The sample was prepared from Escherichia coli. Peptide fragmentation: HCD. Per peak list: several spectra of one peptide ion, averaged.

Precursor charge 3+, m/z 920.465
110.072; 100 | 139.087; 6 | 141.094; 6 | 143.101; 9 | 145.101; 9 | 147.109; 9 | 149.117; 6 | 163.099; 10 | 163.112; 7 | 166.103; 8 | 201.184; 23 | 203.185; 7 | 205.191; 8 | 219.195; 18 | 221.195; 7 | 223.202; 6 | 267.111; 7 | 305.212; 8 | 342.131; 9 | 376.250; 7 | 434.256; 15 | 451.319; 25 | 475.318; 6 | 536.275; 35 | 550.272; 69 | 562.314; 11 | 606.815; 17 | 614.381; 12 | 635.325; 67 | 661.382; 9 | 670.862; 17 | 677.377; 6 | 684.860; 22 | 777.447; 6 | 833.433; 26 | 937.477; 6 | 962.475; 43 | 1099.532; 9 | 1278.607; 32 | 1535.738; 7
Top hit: [+304.2054]-EQVGDEHIGVIPEDC[+57.0215]YYK[+304.2054] (confidence 99%)
Chemical formula: C108[13C]14H187N29[15N]2O39S
Monoisotopic mass: 2758.3734 Da
Matched intensity: 69%
Protein: Uridine kinase (udk, P0A8F4)
Location: 34-51
Taxon: Escherichia coli
Order not shown by the fragments: G4-D5, P12-D14
Ions assigned:
110.072	imm. H
267.111	int. EH
305.212	tag ion
342.131	int. PED
434.256	b1
451.319	y1
550.272	b7^2
562.314	b2
606.815	b8^2
614.381	y2
635.325	b9^2
661.382	b3
684.860	b10^2
777.447	y3
833.433	b5
937.477	y4
962.475	b6
1099.532	b7
1278.607	y7